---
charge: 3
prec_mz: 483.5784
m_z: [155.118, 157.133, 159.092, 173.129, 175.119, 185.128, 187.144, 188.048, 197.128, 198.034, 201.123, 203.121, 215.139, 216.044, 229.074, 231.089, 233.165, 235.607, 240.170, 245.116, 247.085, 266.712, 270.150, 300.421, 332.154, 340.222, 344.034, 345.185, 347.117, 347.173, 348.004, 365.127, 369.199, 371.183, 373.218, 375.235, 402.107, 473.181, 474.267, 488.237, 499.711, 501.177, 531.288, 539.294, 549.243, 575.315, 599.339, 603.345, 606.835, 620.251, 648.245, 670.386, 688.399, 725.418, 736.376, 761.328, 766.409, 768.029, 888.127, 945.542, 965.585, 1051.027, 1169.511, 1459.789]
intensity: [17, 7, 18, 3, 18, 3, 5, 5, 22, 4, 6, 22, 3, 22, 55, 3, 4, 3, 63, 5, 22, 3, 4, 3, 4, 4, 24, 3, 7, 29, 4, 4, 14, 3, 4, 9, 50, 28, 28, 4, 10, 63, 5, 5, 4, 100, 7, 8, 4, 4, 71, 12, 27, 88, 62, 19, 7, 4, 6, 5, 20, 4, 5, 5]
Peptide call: LSSLSSLGDSTPER
Probability: 75%
Next best: none in contention
Precursor neutral mass: 1447.713 Da
Peak annotations: 173.129 a(2), 175.119 y(1), 201.123 b(2), 270.150 b(3)-H2O, 575.315 b(6), 670.386 b(7)-H2O, 688.399 b(7), 761.328 y(7)

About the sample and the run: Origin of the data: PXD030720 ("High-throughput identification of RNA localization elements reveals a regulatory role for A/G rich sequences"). The sample is from Mus musculus. The sample: material: RNA pull-down eluate from differentiated neuronal cell lysate; extract: desthiobiotinylated RNA affinity purification. Protease for the digest: trypsin. Acquisition was done on Q Exactive HF. Fragment peaks have been charge-reduced to 1+ wherever their charge could be determined.